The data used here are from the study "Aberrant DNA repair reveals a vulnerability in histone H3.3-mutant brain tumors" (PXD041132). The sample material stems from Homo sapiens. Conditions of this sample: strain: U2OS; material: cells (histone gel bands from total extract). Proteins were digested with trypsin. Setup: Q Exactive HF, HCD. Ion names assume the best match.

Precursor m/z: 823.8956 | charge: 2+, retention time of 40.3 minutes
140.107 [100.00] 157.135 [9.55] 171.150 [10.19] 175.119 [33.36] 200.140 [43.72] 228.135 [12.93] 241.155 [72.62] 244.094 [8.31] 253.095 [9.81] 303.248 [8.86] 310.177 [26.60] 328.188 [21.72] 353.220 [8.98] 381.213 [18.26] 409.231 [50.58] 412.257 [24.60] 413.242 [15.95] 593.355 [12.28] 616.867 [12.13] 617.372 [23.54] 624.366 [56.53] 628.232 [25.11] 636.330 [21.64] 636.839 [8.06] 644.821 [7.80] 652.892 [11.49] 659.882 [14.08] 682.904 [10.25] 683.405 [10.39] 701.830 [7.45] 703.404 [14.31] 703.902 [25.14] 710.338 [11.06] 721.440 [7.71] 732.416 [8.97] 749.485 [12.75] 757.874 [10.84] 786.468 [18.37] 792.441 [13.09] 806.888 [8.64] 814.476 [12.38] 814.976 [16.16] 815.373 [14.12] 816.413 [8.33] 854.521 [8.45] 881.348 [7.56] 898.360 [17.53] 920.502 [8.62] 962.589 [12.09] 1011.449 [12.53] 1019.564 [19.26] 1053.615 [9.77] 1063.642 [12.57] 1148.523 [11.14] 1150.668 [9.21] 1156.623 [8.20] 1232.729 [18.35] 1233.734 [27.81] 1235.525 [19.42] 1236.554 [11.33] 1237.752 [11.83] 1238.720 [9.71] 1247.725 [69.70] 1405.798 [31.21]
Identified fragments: y5 (628.232) | y8 +GNV (898.360) | y9 +L (1011.449) | y10 +H (1148.523) | y11 +S (1235.525) | y12²⁺ +K(+56.03) (710.338) | b2 +NI (228.135) | b3 +K(+56.03) (412.257) | b8 (920.502) | b9 +V (1019.564) | b10 +H (1156.623) | b11²⁺ +D (636.330) | b13²⁺ +QD (757.874) | y8-NH3 (881.348) | y12-NH3²⁺ (701.830) | b6-NH3 (732.416) | a2 (200.140) | parent-NH3²⁺ (815.373)
Best match: NIK(+56.03)SHLGNVHDQDN
Confidence: fairly high
Modifications: propionylation on K3; Monoisotopic mass: 1645.7808 Da; Mass error: -2.5 ppm; Intensity explained: 23%; Bond coverage: 10 of 13; Source protein: PEST proteolytic signal-containing nuclear protein (PCNP, Q8WW12); Location: 165-178; Taxon: Homo sapiens; Order not fixed by the main ion series: N1-I2, G7-N8, Q12-D13